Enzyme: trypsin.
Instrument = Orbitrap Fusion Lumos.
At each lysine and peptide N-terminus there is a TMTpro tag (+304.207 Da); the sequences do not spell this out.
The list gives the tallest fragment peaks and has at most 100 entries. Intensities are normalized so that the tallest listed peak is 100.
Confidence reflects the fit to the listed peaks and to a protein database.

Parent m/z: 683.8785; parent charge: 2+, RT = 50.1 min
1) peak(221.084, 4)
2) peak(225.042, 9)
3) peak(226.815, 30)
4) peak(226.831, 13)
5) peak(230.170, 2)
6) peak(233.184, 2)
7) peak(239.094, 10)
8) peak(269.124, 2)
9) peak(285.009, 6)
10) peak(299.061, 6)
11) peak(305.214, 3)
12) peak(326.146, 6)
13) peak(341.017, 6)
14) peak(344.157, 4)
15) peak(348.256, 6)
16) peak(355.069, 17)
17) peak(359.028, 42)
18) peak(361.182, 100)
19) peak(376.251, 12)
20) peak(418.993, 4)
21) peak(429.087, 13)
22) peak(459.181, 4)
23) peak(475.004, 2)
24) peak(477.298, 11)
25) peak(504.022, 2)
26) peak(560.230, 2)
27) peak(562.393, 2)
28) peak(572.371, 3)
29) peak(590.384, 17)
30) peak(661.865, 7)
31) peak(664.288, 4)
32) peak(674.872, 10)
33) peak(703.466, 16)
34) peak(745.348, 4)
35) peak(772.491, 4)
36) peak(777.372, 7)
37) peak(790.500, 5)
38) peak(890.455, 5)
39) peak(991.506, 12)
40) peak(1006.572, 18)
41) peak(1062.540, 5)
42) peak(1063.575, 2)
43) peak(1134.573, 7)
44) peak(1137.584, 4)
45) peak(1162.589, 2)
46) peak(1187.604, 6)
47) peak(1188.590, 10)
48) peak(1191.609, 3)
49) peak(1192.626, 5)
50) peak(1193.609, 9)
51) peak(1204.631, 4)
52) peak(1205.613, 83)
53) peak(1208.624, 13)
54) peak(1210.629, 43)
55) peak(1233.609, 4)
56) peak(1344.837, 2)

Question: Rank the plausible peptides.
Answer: ATILSTDGER
Confidence in the match: 99%
Could also be: nothing close

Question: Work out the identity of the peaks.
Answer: y3 (361.182) | b7 (1006.572) | b3 (590.384) | b4 (703.466) | b1 (376.251) | y9 (991.506) | b2 (477.298) | precursor-H2O++ (674.872) | y7 (777.372) | a1 (348.256) | b5 (790.500) | b9 (1192.626) | y8 (890.455) | y6 (664.288) | y4-NH3 (459.181) | b5-H2O (772.491) | y3-NH3 (344.157) | b3-H2O (572.371) | whole tag (305.214) | y5-NH3 (560.230)

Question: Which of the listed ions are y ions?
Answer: y3, y6, y7, y8 and y9.

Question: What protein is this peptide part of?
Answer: UvrABC system protein A (uvrA, Q6MRC9), residues 288 to 297.